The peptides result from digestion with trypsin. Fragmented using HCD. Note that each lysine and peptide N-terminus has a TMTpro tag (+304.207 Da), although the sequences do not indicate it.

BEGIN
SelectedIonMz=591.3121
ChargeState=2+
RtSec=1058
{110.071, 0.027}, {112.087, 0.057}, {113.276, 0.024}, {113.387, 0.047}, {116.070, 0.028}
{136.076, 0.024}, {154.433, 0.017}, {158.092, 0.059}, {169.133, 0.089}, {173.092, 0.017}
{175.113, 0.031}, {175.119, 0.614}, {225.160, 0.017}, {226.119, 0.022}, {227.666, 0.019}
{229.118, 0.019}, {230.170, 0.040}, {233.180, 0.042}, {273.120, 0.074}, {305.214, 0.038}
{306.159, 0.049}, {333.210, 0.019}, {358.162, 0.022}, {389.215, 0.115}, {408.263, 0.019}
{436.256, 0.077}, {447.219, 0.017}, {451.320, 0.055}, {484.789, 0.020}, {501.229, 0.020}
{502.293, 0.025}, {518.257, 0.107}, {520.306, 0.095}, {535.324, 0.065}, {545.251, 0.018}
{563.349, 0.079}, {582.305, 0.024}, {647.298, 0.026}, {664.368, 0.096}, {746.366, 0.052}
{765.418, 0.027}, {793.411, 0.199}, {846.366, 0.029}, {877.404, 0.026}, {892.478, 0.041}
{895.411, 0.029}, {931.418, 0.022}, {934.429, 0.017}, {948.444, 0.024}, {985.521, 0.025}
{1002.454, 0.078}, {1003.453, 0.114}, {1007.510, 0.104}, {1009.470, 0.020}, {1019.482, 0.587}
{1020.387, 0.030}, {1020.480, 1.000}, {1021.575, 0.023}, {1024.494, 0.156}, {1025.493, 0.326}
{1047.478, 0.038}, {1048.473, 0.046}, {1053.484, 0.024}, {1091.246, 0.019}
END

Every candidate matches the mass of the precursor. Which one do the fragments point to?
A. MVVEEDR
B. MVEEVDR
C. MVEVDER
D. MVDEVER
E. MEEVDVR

B: MVEEVDR. The number of matched b and y ions is 7 for A, 11 for B, 8 for C, 6 for D and 6 for E.

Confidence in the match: 0.99
Peaks accounted for:
| m/z | ion |
|---|---|
| 175.119 | y1 |
| 389.215 | y3 |
| 518.257 | y4 |
| 647.298 | y5 |
| 746.366 | y6 |
| 436.256 | b1 |
| 535.324 | b2 |
| 664.368 | b3 |
| 793.411 | b4 |
| 892.478 | b5 |
| 1007.510 | b6 |
| 158.092 | y1-NH3 |
| 273.120 | y2-NH3 |
| 501.229 | y4-NH3 |
| 408.263 | a1 |
| 765.418 | a4 |
| 582.305 | parent-H2O 2+ |
| 358.162 | VEE internal |
| 112.087 | immonium R-NH3 |
| 305.214 | whole tag |